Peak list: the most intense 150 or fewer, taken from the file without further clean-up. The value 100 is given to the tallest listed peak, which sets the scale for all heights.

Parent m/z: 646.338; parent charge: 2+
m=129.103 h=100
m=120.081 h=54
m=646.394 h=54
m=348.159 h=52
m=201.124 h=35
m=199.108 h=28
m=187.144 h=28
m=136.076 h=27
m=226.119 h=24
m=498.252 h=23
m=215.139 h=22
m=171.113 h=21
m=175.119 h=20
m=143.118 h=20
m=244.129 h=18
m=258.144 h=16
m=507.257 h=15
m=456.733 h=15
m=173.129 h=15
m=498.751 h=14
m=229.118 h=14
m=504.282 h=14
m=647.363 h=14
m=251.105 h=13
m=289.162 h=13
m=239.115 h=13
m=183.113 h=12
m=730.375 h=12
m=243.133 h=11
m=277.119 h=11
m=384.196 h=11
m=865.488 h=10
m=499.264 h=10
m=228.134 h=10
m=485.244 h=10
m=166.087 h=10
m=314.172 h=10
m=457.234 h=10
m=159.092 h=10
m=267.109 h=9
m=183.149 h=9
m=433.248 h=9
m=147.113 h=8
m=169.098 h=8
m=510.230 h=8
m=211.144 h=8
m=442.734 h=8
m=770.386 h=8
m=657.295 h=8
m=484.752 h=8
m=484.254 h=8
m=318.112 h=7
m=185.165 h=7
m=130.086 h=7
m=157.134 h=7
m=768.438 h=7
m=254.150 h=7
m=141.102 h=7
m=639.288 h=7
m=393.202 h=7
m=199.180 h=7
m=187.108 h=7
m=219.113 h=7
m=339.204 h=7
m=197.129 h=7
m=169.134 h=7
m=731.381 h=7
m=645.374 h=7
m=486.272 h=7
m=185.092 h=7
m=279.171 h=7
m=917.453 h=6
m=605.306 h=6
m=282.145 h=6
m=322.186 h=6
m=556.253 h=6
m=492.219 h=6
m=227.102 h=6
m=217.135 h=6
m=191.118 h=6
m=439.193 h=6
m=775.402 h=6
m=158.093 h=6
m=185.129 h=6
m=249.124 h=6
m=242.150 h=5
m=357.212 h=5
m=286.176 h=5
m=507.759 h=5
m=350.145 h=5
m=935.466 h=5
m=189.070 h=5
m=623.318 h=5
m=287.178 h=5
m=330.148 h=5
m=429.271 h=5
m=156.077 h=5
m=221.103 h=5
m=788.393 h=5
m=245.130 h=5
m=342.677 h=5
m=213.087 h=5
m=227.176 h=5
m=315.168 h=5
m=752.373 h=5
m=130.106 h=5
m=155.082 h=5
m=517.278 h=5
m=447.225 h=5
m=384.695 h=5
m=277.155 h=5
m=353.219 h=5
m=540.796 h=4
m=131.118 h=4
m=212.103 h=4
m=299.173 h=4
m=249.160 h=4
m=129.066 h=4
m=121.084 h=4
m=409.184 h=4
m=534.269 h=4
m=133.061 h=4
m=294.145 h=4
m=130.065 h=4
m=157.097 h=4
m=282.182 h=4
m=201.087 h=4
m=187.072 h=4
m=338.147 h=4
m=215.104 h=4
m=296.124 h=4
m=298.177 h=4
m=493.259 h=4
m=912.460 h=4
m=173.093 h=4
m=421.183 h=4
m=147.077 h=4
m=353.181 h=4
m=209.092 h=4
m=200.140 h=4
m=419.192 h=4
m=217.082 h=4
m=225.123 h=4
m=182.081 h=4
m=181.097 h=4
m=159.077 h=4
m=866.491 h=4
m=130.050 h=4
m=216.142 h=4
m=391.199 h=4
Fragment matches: y1 +F = 166.09; y2 +I = 279.17; y4 +HT = 517.28; y7 +AAE = 788.39; y8 +F = 935.47; b2 +LD = 229.12; b3 +K = 357.21; b4 +F = 504.28; b7 +AAE = 775.40; b8 +H = 912.46; b8++ = 456.73; b9++ +T = 507.26; y4-H2O = 499.26; y7-H2O = 770.39; y8-H2O = 917.45; b3-H2O = 339.20; b4-H2O = 486.27; b6-NH3++ = 315.17; b9-H2O++ = 498.25; a2 = 201.12; internal AEH = 338.15; internal DKF = 391.20; internal AAEH = 409.18; internal FAAE = 419.19; internal AEHT = 439.19; Imm-F = 120.08; Imm-F isotope = 121.08; b8++ isotope = 457.23; b9-H2O++ isotope = 498.75; b9++ isotope = 507.76
Best candidate: LDKFAAEHTIF
Estimated probability: 99%
Modified residues: none; Formula: C61H90N14O17; Intensity explained: 22%; Cleavages seen: 7 of 10; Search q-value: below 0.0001; Taxon: Mus musculus; Termini: one end was not made by the enzyme; Residues whose order the peaks leave open: L1-D2, A5-E7

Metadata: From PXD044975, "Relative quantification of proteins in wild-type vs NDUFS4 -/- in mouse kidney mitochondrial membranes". Species: Mus musculus. Digested with trypsin. Spectra were recorded on Q Exactive HF using HCD fragmentation.